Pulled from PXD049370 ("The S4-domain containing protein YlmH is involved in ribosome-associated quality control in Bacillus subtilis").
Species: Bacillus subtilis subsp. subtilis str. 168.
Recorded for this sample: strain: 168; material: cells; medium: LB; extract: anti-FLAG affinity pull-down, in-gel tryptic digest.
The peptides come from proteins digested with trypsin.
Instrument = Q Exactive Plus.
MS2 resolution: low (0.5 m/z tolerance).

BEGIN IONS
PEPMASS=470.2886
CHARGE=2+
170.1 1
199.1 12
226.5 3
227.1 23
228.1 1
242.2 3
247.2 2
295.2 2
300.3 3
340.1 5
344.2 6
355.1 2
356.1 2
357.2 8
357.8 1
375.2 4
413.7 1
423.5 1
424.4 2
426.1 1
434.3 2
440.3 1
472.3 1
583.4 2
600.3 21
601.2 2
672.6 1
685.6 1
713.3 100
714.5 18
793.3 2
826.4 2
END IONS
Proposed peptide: LLLQPPMK
Estimated probability: 0.99
Runners-up: none in contention
Modifications: none; Elemental formula: C44H78N10O10S; Mass error: +0.4 ppm; Cleavages seen: 4 of 7; Protein's organism: Bacillus subtilis; Precursor neutral mass: 938.563 Da; Residues the ladder does not order: Q4-P5, P6-K8
Interpreted peaks: 713.3 y6, 227.1 b2, 600.3 y5, 714.5 y6 isotope, 199.1 a2, 340.1 b3, 375.2 y3, 826.4 y7, 583.4 y5-NH3, 601.2 y5 isotope